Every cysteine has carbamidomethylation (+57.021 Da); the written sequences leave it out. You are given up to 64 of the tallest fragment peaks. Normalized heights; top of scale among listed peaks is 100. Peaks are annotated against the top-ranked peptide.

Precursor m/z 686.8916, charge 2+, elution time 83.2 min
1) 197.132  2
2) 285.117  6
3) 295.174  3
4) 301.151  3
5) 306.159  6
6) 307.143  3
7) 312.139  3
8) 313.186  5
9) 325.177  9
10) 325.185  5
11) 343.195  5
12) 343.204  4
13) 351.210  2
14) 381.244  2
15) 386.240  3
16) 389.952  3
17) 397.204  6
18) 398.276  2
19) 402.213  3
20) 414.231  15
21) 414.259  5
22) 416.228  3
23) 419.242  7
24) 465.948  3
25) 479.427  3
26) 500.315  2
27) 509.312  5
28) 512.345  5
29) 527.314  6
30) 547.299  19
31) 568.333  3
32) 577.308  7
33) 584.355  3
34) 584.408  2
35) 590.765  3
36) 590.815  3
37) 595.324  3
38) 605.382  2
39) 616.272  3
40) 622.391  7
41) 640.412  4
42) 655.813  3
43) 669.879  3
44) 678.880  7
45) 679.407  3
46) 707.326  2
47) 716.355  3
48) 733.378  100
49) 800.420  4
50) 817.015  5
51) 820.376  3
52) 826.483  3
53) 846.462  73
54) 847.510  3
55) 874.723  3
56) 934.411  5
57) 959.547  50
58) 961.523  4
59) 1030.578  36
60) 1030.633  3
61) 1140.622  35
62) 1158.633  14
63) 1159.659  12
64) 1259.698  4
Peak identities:
  733.378 y5
  846.462 y6
  959.547 y7
  1030.578 y8
  547.299 y4
  414.231 b4
  1158.633 y9
  622.391 b6-H2O
  419.242 y3
  527.314 b5
  397.204 b4-NH3
  306.159 y2
  343.195 b3
  509.312 b5-H2O
  325.185 b3-H2O
  313.186 internal QAL
  1259.698 y10
  640.412 b6
  301.151 internal TQA
  826.483 b7
  716.355 y5-NH3
  402.213 y3-NH3
  386.240 a4
  197.132 b2-H2O
Potential peptides:
* LTQALLWQLMR: 0.99
Modifications: none; Intensity explained: 68%; Observed mass: 1371.769 Da; Order not shown by the fragments: M10-R11

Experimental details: The peptides come from proteins digested with trypsin. Measurements were performed with timsTOF Pro as the instrument.